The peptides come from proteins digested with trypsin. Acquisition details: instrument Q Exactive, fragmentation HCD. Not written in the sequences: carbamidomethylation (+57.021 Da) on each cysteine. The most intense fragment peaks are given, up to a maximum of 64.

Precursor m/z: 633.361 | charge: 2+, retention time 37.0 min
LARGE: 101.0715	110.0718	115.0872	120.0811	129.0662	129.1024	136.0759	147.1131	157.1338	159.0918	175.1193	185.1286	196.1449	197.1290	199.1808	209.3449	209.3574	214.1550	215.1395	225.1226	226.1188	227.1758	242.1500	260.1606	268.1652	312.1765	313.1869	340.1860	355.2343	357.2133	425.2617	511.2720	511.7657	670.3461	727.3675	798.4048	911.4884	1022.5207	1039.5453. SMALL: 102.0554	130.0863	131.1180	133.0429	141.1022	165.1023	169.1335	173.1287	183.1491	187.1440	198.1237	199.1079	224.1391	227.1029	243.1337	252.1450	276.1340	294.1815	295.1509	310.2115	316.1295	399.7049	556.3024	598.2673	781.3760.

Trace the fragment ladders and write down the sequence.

Precursor: m/z 633.361; charge: 2+; neutral mass: 1264.707 Da.

Start at 19.018 (water plus a proton) and follow the y series from the C-terminus:
y1 175.1193: +156.1015 = R
y2 312.1765: +137.0572 = H
y3 425.2617: +113.0852 = L/I
y4 556.3024: +131.0407 = M
y5 670.3461: +114.0437 = N
y6 727.3675: +57.0214 = G
y7 798.4048: +71.0373 = A
y8 911.4884: +113.0836 = L/I
y9 1039.5453: +128.0569 = Q
Beyond the last y ion, up to the whole peptide (MH+): 226.17 = tentatively L/I + L/I

Series: b; read from: N-terminus; start: a proton (1.007):
b2 227.1758: +226.1685 = tentatively L/I + L/I
b3 355.2343: +128.0585 = Q

Sequence with mass gaps: (226.1685 Da)QLAGNMLHR. I and L are not distinguished.

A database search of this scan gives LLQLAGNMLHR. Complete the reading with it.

226.1685: LL, 226.168 by calculation
Total: 1264.707 Da calculated, 1264.707 Da from the precursor.

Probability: 99%
Assignments: {"101.0715": "Q immonium", "110.0718": "H immonium", "129.0662": "internal AG", "157.1338": "internal LA-CO", "175.1193": "y1", "185.1286": "internal LA", "199.1808": "a2", "214.1550": "internal LQ-CO", "227.1758": "b2", "242.1500": "internal LQ", "295.1509": "y2-NH3", "312.1765": "y2", "313.1869": "internal QLA", "355.2343": "b3", "399.7049": "y7++", "425.2617": "y3", "511.7657": "y9-NH3++", "556.3024": "y4", "670.3461": "y5", "727.3675": "y6", "781.3760": "y7-NH3", "798.4048": "y7", "911.4884": "y8", "1022.5207": "y9-NH3", "1039.5453": "y9"}